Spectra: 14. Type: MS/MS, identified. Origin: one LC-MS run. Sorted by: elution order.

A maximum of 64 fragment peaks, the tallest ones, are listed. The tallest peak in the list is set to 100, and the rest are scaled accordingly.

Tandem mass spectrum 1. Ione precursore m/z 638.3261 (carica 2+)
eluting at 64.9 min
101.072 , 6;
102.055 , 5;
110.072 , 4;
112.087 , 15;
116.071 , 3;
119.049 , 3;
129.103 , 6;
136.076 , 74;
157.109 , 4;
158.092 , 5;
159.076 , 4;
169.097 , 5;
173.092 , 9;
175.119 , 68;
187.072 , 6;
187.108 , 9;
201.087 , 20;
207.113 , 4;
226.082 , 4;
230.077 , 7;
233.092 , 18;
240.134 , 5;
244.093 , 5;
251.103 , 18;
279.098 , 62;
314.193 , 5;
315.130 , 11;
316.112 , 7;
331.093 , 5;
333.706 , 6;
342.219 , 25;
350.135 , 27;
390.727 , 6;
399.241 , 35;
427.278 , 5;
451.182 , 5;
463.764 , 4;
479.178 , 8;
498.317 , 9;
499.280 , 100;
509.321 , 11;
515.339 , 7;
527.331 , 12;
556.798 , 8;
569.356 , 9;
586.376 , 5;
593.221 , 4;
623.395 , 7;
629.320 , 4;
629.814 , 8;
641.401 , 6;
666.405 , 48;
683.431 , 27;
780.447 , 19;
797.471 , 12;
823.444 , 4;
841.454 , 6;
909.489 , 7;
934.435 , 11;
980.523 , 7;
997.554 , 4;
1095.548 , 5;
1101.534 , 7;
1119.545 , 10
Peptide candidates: {"YDAENPAALRR": "99%"}
Source protein: ABC transporter, substrate-binding protein, family 7 (L490_1942, A0ABR4RFF2)
Protein's organism: Bordetella bronchiseptica
Measured neutral mass: 1274.638 Da
Marked peaks:
- 175.119: y(1)
- 515.339: y(4)
- 586.376: y(5)
- 683.431: y(6)
- 342.219: y(6)(2+)
- 797.471: y(7)
- 399.241: y(7)(2+)
- 463.764: y(8)(2+)
- 997.554: y(9)
- 499.280: y(9)(2+)
- 556.798: y(10)(2+)
- 279.098: b(2)
- 350.135: b(3)
- 479.178: b(4)
- 593.221: b(5)
- 1101.534: b(10)
- 157.109: y(1)-H2O
- 158.092: y(1)-NH3
- 314.193: y(2)-NH3
- 427.278: y(3)-NH3
- 498.317: y(4)-NH3
- 569.356: y(5)-NH3
- 666.405: y(6)-NH3
- 333.706: y(6)-NH3(2+)
- 780.447: y(7)-NH3
- 390.727: y(7)-NH3(2+)
- 909.489: y(8)-NH3
- 980.523: y(9)-NH3
- 1095.548: y(10)-NH3
- 251.103: a(2)
- 451.182: a(4)
- 629.320: precursor-H2O(2+)
- 629.814: precursor-NH3(2+)
- 159.076: internal-DA-CO
- 169.097: internal-PA
- 173.092: internal-AE-CO
- 187.072: internal-DA
- 201.087: internal-AE
- 226.082: internal-EN-H2O
- 240.134: internal-PAA
- 244.093: internal-EN
- 315.130: internal-AEN
- 316.112: internal-DAE
- 509.321: internal-PAALR
- 102.055: immonium E
- 112.087: immonium R-NH3
- 136.076: immonium Y

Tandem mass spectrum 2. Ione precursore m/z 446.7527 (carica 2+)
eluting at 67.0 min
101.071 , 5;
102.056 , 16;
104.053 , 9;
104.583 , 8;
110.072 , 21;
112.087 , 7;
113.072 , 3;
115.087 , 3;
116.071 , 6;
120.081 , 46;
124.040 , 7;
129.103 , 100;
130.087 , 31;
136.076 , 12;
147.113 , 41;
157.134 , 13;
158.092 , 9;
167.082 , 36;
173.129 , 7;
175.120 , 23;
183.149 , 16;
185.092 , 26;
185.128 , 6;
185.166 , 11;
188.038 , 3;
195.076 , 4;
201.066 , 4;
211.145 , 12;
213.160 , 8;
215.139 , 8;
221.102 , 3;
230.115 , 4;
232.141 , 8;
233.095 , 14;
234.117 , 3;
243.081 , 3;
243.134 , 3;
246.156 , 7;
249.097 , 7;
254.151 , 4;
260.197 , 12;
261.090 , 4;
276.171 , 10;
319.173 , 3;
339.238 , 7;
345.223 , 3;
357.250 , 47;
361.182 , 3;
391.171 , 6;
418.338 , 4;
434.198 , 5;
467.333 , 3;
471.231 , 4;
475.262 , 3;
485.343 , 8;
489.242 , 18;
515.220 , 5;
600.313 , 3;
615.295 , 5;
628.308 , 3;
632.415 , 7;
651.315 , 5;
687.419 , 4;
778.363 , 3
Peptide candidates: {"EMFKPLK": "99%"}
Source protein: ABC transporter, substrate-binding protein, family 7 (L490_4178, A0ABR4RIB3)
Protein's organism: Bordetella bronchiseptica
Measured neutral mass: 891.491 Da
Marked peaks:
- 147.113: y(1)
- 260.197: y(2)
- 357.250: y(3)
- 485.343: y(4)
- 632.415: y(5)
- 261.090: b(2)
- 129.103: y(1)-H2O
- 130.087: y(1)-NH3
- 339.238: y(3)-H2O
- 467.333: y(4)-H2O
- 243.081: b(2)-H2O
- 615.295: b(5)-H2O
- 102.056: a(1)
- 233.095: a(2)
- 104.053: immonium M
- 120.081: immonium F

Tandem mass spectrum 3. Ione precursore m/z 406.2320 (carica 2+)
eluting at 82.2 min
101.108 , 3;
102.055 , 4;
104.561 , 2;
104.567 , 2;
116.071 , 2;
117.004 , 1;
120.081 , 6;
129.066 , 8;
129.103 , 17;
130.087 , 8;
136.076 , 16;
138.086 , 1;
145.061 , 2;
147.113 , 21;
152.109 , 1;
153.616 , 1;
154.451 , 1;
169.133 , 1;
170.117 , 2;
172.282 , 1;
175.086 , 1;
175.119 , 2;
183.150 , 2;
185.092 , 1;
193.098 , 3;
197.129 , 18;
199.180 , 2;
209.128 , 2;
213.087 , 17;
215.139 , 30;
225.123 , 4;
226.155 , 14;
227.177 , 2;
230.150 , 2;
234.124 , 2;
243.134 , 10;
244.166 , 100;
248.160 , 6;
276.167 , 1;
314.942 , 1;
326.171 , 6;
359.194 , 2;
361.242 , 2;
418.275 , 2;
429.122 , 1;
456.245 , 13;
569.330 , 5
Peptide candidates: {"EILPDPK": "99%"}
Source protein: Small ribosomal subunit protein uS7 (rpsG, Q7WRC8)
Protein's organism: Bordetella bronchiseptica
Measured neutral mass: 810.449 Da
Marked peaks:
- 147.113: y(1)
- 244.166: y(2)
- 359.194: y(3)
- 456.245: y(4)
- 569.330: y(5)
- 243.134: b(2)
- 129.103: y(1)-H2O
- 130.087: y(1)-NH3
- 226.155: y(2)-H2O
- 225.123: b(2)-H2O
- 102.055: a(1)
- 215.139: a(2)
- 185.092: internal-PD-CO
- 199.180: internal-IL-CO
- 213.087: internal-PD
- 227.177: internal-IL
- 326.171: internal-LPD
- 101.108: immonium K

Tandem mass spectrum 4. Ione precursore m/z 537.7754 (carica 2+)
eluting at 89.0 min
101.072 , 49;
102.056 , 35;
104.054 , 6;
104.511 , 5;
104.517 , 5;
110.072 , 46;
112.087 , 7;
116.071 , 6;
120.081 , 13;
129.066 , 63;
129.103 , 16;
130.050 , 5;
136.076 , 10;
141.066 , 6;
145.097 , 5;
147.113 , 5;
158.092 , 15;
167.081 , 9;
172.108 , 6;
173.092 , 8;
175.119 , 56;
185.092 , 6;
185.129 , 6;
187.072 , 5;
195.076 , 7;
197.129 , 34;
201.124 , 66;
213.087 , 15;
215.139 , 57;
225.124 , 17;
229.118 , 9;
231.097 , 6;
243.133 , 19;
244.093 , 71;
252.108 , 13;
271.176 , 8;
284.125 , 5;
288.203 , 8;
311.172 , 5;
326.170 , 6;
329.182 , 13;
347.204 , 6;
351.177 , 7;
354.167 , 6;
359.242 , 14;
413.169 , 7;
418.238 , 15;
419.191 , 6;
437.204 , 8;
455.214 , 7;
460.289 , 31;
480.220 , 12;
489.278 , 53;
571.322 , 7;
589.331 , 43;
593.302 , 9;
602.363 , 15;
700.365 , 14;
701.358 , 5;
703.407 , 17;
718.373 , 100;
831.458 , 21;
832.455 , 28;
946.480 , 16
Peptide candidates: {"GADIEETALR": "99%"}
Source protein: Ribonuclease E (rne, A0A0H3LUC4)
Protein's organism: Bordetella bronchiseptica
Measured neutral mass: 1073.536 Da
Marked peaks:
- 175.119: y(1)
- 288.203: y(2)
- 359.242: y(3)
- 460.289: y(4)
- 589.331: y(5)
- 718.373: y(6)
- 831.458: y(7)
- 946.480: y(8)
- 129.066: b(2)
- 244.093: b(3)
- 158.092: y(1)-NH3
- 271.176: y(2)-NH3
- 571.322: y(5)-H2O
- 700.365: y(6)-H2O
- 351.177: y(6)-NH3(2+)
- 101.072: a(2)
- 145.097: internal-TA-CO
- 173.092: internal-TA
- 185.129: internal-AL
- 187.072: internal-AD
- 201.124: internal-DI-CO
- 213.087: internal-ET-H2O
- 215.139: internal-IE-CO
- 225.124: internal-IE-H2O
- 229.118: internal-DI
- 231.097: internal-ET
- 243.133: internal-IE
- 102.056: immonium E
- 112.087: immonium R-NH3

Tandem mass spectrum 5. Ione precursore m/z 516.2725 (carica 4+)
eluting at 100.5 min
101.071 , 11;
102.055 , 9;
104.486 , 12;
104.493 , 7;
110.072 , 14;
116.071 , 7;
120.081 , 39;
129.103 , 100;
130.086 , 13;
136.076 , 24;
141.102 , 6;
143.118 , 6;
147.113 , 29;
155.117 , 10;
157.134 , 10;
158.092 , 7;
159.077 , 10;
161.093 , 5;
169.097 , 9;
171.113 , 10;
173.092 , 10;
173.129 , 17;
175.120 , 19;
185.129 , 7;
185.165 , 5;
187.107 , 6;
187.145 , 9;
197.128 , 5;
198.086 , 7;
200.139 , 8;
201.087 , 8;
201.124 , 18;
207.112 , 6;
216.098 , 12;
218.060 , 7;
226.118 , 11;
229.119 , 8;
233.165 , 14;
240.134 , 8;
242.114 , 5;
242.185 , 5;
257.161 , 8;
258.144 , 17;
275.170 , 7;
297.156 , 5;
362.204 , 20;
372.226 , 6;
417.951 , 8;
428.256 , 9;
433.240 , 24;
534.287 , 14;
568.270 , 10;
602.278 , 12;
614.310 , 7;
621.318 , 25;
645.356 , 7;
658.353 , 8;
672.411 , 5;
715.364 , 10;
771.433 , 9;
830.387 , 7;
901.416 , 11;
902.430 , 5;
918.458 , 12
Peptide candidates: {"TGDKAEIDAKVEALSTASQK": "99%"}
Source protein: Chaperone protein DnaK (dnaK, Q7WGI4)
Protein's organism: Bordetella bronchiseptica
Measured neutral mass: 2061.061 Da
Marked peaks:
- 147.113: y(1)
- 275.170: y(2)
- 362.204: y(3)
- 433.240: y(4)
- 534.287: y(5)
- 621.318: y(6)
- 159.077: b(2)
- 602.278: b(6)
- 715.364: b(7)
- 830.387: b(8)
- 901.416: b(9)
- 129.103: y(1)-H2O
- 130.086: y(1)-NH3
- 257.161: y(2)-H2O
- 258.144: y(2)-NH3
- 173.092: y(3)-NH3(2+)
- 101.071: immonium Q
- 102.055: immonium E

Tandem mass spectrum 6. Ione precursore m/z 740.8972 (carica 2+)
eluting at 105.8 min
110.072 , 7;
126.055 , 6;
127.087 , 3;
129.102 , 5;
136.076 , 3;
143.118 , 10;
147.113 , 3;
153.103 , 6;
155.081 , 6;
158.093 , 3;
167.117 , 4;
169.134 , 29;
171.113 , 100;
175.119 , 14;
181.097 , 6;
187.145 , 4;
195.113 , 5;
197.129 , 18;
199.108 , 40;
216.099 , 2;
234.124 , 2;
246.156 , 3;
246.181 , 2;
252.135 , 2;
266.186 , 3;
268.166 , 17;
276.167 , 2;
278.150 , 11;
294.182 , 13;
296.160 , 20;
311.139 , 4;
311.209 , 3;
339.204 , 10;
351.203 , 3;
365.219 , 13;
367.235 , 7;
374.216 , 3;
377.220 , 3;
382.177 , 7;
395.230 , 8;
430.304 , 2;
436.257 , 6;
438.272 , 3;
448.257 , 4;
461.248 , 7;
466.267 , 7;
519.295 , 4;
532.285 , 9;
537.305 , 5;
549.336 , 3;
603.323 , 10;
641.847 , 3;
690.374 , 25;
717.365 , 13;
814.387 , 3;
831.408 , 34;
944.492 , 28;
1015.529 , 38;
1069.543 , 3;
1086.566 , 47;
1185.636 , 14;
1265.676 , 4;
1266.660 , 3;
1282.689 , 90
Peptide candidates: {"TPPVAALNNAASQAR": "99%"}
Source protein: sn-glycerol-3-phosphate-binding periplasmic protein UgpB (L490_3039, A0ABR4REG5)
Protein's organism: Bordetella bronchiseptica
Measured neutral mass: 1479.780 Da
Marked peaks:
- 175.119: y(1)
- 246.156: y(2)
- 374.216: y(3)
- 461.248: y(4)
- 532.285: y(5)
- 603.323: y(6)
- 717.365: y(7)
- 831.408: y(8)
- 944.492: y(9)
- 1015.529: y(10)
- 1086.566: y(11)
- 1185.636: y(12)
- 1282.689: y(13)
- 641.847: y(13)(2+)
- 690.374: y(14)(2+)
- 199.108: b(2)
- 296.160: b(3)
- 395.230: b(4)
- 466.267: b(5)
- 537.305: b(6)
- 158.093: y(1)-NH3
- 814.387: y(8)-NH3
- 1069.543: y(11)-NH3
- 181.097: b(2)-H2O
- 278.150: b(3)-H2O
- 377.220: b(4)-H2O
- 448.257: b(5)-H2O
- 519.295: b(6)-H2O
- 171.113: a(2)
- 268.166: a(3)
- 367.235: a(4)
- 438.272: a(5)
- 167.117: internal-PP-CO
- 169.134: internal-PV-CO
- 195.113: internal-PP
- 197.129: internal-PV
- 216.099: internal-SQ
- 294.182: internal-PPV
- 339.204: internal-PVAA
- 365.219: internal-PPVA
- 436.257: internal-PPVAA

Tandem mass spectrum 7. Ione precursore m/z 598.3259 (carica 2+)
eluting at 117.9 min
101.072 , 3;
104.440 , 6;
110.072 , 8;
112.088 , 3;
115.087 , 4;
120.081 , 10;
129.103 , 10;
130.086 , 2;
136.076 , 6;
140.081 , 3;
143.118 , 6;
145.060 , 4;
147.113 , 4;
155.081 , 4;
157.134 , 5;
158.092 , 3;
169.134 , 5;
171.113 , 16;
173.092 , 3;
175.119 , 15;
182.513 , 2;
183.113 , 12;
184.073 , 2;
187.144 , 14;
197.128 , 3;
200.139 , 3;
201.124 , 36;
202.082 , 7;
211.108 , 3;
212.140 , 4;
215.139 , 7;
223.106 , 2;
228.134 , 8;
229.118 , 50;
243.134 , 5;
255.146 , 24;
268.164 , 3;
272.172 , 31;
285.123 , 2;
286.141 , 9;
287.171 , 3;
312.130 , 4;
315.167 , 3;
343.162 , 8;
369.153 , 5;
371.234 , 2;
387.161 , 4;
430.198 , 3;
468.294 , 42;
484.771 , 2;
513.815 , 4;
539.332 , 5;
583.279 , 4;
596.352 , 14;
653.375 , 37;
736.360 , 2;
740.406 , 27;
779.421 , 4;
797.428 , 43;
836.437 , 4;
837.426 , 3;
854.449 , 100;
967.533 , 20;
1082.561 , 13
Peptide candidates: {"LDLGGSGGAPVPR": "99%"}
Source protein: PF04402 family protein (L490_4037, A0ABR4RIP7)
Protein's organism: Bordetella bronchiseptica
Measured neutral mass: 1194.637 Da
Marked peaks:
- 175.119: y(1)
- 272.172: y(2)
- 468.294: y(4)
- 539.332: y(5)
- 596.352: y(6)
- 653.375: y(7)
- 740.406: y(8)
- 797.428: y(9)
- 854.449: y(10)
- 967.533: y(11)
- 1082.561: y(12)
- 229.118: b(2)
- 158.092: y(1)-NH3
- 255.146: y(2)-NH3
- 779.421: y(9)-H2O
- 836.437: y(10)-H2O
- 837.426: y(10)-NH3
- 211.108: b(2)-H2O
- 201.124: a(2)
- 143.118: internal-LG-CO
- 145.060: internal-GS
- 169.134: internal-PV-CO
- 171.113: internal-LG
- 184.073: internal-GGS-H2O
- 197.128: internal-PV
- 202.082: internal-GGS
- 228.134: internal-LGG
- 268.164: internal-APV
- 286.141: internal-DLG
- 315.167: internal-LGGS
- 343.162: internal-DLGG
- 112.088: immonium R-NH3

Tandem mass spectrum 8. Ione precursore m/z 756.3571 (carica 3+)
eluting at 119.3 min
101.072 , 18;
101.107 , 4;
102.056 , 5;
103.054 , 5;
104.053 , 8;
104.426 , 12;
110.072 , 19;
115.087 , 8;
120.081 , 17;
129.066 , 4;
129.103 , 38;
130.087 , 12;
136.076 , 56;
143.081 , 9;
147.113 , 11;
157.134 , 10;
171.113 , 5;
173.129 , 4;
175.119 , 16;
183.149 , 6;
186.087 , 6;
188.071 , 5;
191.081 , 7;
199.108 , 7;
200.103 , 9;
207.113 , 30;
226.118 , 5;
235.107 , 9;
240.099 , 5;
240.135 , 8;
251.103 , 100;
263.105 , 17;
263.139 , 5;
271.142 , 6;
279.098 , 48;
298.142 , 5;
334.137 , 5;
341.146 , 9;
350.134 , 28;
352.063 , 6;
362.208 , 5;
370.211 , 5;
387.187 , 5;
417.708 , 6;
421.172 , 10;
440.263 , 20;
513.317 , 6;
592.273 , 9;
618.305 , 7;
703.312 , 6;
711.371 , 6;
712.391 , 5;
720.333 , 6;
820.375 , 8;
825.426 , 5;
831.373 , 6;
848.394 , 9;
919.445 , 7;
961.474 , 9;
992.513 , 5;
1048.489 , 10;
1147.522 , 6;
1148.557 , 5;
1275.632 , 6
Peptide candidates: {"DYAAAQGVSEKDALQQGMQEK": "99%"}
Source protein: Phosphomethylpyrimidine synthase (thiC, Q7WQM6)
Protein's organism: Bordetella bronchiseptica
Measured neutral mass: 2266.049 Da
Marked peaks:
- 147.113: y(1)
- 592.273: y(5)
- 720.333: y(6)
- 848.394: y(7)
- 961.474: y(8)
- 1275.632: y(11)
- 279.098: b(2)
- 350.134: b(3)
- 421.172: b(4)
- 129.103: y(1)-H2O
- 130.087: y(1)-NH3
- 387.187: y(3)-NH3
- 703.312: y(6)-NH3
- 831.373: y(7)-NH3
- 251.103: a(2)
- 115.087: internal-AA-CO
- 143.081: internal-AA
- 186.087: internal-QG
- 200.103: internal-AQ
- 207.113: internal-YA-CO
- 235.107: internal-YA
- 271.142: internal-AAQ
- 370.211: internal-LQQ
- 101.072: immonium Q
- 101.107: immonium K
- 102.056: immonium E
- 104.053: immonium M
- 136.076: immonium Y

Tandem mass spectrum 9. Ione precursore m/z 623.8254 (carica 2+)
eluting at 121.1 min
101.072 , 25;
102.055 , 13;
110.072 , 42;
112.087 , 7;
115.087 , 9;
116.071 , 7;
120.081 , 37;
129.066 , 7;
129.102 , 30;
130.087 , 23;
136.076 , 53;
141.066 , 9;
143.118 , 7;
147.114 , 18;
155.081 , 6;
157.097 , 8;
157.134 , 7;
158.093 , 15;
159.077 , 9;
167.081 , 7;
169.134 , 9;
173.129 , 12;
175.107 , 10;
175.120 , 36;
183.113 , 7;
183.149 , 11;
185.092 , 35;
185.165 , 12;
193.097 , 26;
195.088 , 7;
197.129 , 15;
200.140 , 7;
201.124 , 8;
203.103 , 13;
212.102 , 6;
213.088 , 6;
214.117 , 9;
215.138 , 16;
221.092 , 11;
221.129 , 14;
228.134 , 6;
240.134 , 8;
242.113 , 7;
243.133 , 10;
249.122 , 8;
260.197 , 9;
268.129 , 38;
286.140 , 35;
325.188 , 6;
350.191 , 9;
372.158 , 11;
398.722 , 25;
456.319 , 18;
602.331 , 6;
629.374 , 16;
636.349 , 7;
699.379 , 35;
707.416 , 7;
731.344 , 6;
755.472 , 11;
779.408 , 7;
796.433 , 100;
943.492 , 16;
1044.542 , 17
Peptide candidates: {"TTTFPPLNAER": "99%"}
Source protein: N-carbamoyl-L-amino-acid hydrolase (L490_2236, A0ABR4RG51)
Protein's organism: Bordetella bronchiseptica
Measured neutral mass: 1245.636 Da
Marked peaks:
- 175.120: y(1)
- 602.331: y(5)
- 699.379: y(6)
- 350.191: y(6)(2+)
- 796.433: y(7)
- 398.722: y(7)(2+)
- 1044.542: y(9)
- 203.103: b(2)
- 943.492: b(9)
- 158.093: y(1)-NH3
- 779.408: y(7)-NH3
- 185.092: b(2)-H2O
- 286.140: b(3)-H2O
- 175.107: a(2)
- 325.188: internal-PLN
- 102.055: immonium E
- 112.087: immonium R-NH3
- 120.081: immonium F

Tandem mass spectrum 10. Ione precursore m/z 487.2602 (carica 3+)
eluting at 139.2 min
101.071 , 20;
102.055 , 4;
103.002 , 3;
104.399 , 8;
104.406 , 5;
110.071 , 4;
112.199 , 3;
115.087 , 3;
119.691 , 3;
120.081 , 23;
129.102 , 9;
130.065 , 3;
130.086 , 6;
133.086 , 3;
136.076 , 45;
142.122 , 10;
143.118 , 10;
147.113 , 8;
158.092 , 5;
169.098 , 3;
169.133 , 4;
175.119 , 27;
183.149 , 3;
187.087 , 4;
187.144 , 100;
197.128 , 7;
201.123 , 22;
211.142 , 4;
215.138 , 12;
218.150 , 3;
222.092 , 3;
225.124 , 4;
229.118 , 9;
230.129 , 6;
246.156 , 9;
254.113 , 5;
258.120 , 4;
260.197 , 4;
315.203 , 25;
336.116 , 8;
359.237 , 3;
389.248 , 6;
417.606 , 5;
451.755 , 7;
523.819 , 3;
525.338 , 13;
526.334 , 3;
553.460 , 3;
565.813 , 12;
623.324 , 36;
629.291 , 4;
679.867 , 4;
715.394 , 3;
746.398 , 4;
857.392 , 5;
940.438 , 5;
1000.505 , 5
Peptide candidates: {"TIDIDREVETLR": "90%"}
Source protein: DNA-directed RNA polymerase subunit beta' (rpoC, Q7WRD8)
Protein's organism: Bordetella bronchiseptica
Measured neutral mass: 1458.759 Da
Marked peaks:
- 175.119: y(1)
- 389.248: y(3)
- 746.398: y(6)
- 451.755: y(7)(2+)
- 565.813: y(9)(2+)
- 623.324: y(10)(2+)
- 679.867: y(11)(2+)
- 215.138: b(2)
- 158.092: y(1)-NH3
- 1000.505: y(8)-NH3
- 197.128: b(2)-H2O
- 187.144: a(2)
- 102.055: immonium E

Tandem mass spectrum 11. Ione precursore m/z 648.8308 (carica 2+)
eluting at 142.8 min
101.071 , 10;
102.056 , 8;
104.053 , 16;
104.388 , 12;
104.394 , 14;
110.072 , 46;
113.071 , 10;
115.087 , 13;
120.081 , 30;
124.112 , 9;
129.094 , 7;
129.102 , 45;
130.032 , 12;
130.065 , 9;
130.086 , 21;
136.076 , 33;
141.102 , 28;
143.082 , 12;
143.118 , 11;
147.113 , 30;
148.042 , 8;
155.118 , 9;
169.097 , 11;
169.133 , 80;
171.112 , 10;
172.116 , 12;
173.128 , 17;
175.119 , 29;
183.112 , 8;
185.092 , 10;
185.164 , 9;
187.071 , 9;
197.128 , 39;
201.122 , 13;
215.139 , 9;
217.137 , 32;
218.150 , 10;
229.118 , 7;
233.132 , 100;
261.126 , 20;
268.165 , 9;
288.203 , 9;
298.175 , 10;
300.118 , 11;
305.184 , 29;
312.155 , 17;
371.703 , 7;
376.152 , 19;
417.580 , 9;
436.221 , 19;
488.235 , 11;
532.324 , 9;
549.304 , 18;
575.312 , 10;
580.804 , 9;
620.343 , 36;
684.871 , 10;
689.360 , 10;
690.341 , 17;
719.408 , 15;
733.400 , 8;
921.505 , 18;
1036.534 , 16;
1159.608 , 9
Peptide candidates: {"M(+15.99)LDTTVALMSAK": "99%"}
Source protein: Glyceraldehyde-3-phosphate dehydrogenase (gap, A0ABR4R983)
Protein's organism: Bordetella bronchiseptica
Measured neutral mass: 1295.647 Da
Marked peaks:
- 147.113: y(1)
- 218.150: y(2)
- 305.184: y(3)
- 436.221: y(4)
- 549.304: y(5)
- 620.343: y(6)
- 719.408: y(7)
- 921.505: y(9)
- 1036.534: y(10)
- 575.312: y(11)(2+)
- 261.126: b(2)
- 376.152: b(3)
- 129.102: y(1)-H2O
- 130.086: y(1)-NH3
- 201.122: y(2)-NH3
- 197.128: b(2)-CH4SO
- 312.155: b(3)-CH4SO
- 233.132: a(2)
- 104.053: immonium M

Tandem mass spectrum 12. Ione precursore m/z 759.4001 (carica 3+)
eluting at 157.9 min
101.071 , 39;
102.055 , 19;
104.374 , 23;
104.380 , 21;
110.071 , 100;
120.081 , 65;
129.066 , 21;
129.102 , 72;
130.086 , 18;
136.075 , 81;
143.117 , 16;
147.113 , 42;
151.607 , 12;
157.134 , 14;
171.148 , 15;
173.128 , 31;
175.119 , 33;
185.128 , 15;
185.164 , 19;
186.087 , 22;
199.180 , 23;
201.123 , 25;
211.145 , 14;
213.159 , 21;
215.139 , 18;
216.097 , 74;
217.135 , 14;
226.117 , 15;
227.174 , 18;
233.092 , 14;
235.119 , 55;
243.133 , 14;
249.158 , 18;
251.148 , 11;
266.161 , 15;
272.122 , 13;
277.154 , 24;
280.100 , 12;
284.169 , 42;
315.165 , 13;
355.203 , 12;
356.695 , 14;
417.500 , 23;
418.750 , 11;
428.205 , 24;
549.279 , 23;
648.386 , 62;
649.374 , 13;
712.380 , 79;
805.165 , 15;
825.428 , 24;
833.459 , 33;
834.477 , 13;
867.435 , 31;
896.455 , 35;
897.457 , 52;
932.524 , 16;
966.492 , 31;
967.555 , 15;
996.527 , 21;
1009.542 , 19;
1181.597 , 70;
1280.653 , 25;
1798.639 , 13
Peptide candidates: {"TNVPHIYAIGDVVGQPM(+15.99)LAHK": "99%"}
Source protein: Dihydrolipoyl dehydrogenase (lpdA, A0A0H3LMF8)
Protein's organism: Bordetella bronchiseptica
Measured neutral mass: 2275.178 Da
Marked peaks:
- 147.113: y(1)
- 284.169: y(2)
- 355.203: y(3)
- 712.380: y(6)
- 356.695: y(6)(2+)
- 897.457: y(8)
- 996.527: y(9)
- 216.097: b(2)
- 315.165: b(3)
- 549.279: b(5)
- 825.428: b(7)
- 896.455: b(8)
- 1009.542: b(9)
- 1181.597: b(11)
- 1280.653: b(12)
- 129.102: y(1)-H2O
- 130.086: y(1)-NH3
- 266.161: y(2)-H2O
- 833.459: y(8)-CH4SO
- 932.524: y(9)-CH4SO
- 157.134: internal-AI-CO
- 185.128: internal-AI
- 186.087: internal-GQ
- 226.117: internal-QP
- 235.119: internal-PH
- 249.158: internal-IY-CO
- 251.148: internal-HI
- 272.122: internal-GDV
- 277.154: internal-IY
- 101.071: immonium Q
- 110.071: immonium H
- 136.075: immonium Y

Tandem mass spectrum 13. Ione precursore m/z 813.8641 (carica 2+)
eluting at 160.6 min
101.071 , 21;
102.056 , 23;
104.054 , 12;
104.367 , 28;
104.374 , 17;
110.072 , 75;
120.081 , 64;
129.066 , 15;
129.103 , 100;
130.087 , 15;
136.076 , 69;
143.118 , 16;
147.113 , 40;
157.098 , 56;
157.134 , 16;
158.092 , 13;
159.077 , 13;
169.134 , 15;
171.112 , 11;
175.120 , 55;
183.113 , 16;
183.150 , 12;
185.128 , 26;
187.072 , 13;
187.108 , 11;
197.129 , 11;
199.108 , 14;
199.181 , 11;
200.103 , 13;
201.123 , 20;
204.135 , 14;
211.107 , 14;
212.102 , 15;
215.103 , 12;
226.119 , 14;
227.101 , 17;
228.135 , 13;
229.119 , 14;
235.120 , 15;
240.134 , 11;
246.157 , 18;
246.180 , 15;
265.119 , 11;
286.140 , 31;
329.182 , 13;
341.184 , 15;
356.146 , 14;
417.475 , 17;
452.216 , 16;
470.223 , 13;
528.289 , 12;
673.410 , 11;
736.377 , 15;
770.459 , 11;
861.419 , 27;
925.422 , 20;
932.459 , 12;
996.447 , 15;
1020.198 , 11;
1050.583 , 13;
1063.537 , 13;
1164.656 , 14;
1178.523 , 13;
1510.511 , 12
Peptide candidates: {"GVEVDMAGFEAAM(+15.99)QR": "90%"}
Source protein: Alanine--tRNA ligase (alaS, Q7WHL6)
Protein's organism: Bordetella bronchiseptica
Measured neutral mass: 1625.714 Da
Marked peaks:
- 175.120: y(1)
- 925.422: y(8)
- 157.098: b(2)
- 286.140: b(3)
- 158.092: y(1)-NH3
- 528.289: y(5)-CH4SO
- 861.419: y(8)-CH4SO
- 932.459: y(9)-CH4SO
- 1178.523: y(11)-CH4SO
- 129.103: a(2)
- 101.071: immonium Q
- 102.056: immonium E
- 104.054: immonium M
- 120.081: immonium F

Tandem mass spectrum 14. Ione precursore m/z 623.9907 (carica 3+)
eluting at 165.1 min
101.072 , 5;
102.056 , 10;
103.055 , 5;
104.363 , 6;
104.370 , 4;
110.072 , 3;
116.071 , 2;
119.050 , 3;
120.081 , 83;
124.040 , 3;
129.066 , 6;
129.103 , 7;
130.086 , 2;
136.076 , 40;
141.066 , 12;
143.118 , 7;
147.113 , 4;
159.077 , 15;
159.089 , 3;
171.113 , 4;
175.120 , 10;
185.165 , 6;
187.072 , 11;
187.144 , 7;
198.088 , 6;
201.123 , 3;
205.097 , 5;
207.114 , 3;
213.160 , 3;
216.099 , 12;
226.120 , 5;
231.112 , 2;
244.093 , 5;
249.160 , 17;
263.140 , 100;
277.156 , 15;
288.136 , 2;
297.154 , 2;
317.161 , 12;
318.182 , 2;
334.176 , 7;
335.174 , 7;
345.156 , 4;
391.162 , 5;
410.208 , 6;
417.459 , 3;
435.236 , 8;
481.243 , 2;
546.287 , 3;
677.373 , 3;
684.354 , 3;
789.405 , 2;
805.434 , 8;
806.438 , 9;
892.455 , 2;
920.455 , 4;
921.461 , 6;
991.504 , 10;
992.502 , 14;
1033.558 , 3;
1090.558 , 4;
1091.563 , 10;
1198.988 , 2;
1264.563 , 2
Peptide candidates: {"GEFGIYLVADGANKPYR": "99%"}
Source protein: NADH-quinone oxidoreductase subunit D (nuoD, Q7WCU2)
Protein's organism: Bordetella bronchiseptica
Measured neutral mass: 1868.950 Da
Marked peaks:
- 175.120: y(1)
- 435.236: y(3)
- 677.373: y(5)
- 805.434: y(7)
- 920.455: y(8)
- 991.504: y(9)
- 1090.558: y(10)
- 187.072: b(2)
- 391.162: b(4)
- 159.077: a(2)
- 244.093: internal-ADG
- 318.182: internal-FGI
- 334.176: internal-GIY
- 481.243: internal-FGIY
- 102.056: immonium E
- 120.081: immonium F
- 136.076: immonium Y

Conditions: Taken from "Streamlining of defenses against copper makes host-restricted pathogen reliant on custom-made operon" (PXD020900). Source organism: Bordetella bronchiseptica. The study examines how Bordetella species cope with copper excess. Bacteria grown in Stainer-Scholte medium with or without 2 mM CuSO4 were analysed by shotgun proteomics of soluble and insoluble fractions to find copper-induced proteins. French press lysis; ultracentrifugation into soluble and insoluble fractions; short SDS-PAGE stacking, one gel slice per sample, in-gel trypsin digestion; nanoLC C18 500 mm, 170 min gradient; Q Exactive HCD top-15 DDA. Recorded for this sample: material: cells; medium: Stainer-Scholte medium. Proteolytic enzyme: trypsin. Instrument of acquisition: Q Exactive.